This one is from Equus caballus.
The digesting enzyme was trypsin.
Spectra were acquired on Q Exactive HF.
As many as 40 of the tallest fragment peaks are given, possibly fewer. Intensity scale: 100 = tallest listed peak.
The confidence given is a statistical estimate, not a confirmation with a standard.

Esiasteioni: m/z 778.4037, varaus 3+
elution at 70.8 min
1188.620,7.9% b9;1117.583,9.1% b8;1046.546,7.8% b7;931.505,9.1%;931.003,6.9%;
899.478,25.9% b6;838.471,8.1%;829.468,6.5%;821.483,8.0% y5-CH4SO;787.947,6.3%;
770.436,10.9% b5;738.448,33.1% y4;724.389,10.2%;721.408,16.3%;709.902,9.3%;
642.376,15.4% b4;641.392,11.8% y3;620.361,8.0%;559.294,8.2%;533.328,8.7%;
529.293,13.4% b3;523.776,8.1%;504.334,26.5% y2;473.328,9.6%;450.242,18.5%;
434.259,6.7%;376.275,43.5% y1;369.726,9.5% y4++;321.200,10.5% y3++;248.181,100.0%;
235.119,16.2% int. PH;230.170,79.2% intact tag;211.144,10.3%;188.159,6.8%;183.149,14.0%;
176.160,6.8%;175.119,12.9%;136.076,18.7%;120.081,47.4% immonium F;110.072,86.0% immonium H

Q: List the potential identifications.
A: [+229.1629]-GNQLQEFAAM[+15.9949]LM[+15.9949]PHQK[+229.1629] [very high, 99%]